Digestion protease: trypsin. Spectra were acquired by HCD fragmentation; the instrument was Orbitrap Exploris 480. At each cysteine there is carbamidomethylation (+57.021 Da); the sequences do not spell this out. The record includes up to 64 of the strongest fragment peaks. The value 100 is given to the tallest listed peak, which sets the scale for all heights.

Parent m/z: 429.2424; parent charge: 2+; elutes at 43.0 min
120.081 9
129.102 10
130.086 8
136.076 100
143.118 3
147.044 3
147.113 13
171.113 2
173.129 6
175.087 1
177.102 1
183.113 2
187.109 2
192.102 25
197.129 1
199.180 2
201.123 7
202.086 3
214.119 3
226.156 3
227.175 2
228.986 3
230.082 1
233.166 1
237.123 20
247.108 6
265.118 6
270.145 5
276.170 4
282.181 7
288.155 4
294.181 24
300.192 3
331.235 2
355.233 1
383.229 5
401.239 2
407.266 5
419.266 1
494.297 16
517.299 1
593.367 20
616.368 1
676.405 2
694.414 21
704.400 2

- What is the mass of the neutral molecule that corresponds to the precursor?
  856.470 Da, where the mass equals 2 times (m/z − 1.00728).

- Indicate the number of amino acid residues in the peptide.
  Its length is 7 residues.

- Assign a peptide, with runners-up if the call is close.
  YTVSLFK
Confidence: 99%
Could also be: none in contention

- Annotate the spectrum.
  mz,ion
120.081,imm(F)
129.102,y1-H2O
130.086,y1-NH3
136.076,imm(Y)
147.113,y1
173.129,int TV-CO
183.113,int TV-H2O
187.109,int VS
201.123,int TV
237.123,a2
247.108,b2-H2O
265.118,b2
270.145,int TVS-H2O
276.170,y2-H2O
282.181,int VSL-H2O
288.155,int TVS
294.181,y2
300.192,int VSL
401.239,int TVSL
407.266,y3
494.297,y4
593.367,y5
676.405,y6-H2O
694.414,y6

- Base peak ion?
  Peak m/z 136.076 -> imm(Y): the immonium ion of tyrosine.

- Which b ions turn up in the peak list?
  b2.

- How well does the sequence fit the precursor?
  By calculation the m/z is 429.2420, which means an error of +0.9 ppm.

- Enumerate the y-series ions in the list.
  y1, y2, y3, y4, y5 and y6.